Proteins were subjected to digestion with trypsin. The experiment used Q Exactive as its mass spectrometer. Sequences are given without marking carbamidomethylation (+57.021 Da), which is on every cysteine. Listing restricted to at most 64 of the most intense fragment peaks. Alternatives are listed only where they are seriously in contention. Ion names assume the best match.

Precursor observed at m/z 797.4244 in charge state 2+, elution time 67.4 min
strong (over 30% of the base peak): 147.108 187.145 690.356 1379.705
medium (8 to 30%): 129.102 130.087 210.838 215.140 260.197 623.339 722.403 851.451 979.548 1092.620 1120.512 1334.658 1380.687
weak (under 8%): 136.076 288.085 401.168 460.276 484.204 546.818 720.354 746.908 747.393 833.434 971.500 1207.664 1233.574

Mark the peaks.
y1-H2O 129.102 | y1-NH3 130.087 | immonium Y 136.076 | a2 187.145 | b2 215.140 | y2 260.197 | int GDD 288.085 | int IGDD 401.168 | y4 460.276 | b5-H2O 484.204 | y9++ 546.818 | y5 623.339 | y12++ 690.356 | y6 722.403 | y13++ 746.908 | y7-H2O 833.434 | y7 851.451 | b9 971.500 | y8 979.548 | y9 1092.620 | y10 1207.664 | b12 1334.658 | y12 1379.705

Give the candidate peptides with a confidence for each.
TIGDDIKEVYAELK
Certainty: 0.99

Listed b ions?
b2, b9 and b12.

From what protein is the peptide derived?
UPF0335 protein BruAb1_1737 (BruAb1_1737, Q57BC9), residues 33 to 46.

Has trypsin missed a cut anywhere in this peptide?
Yes, 1: after K7.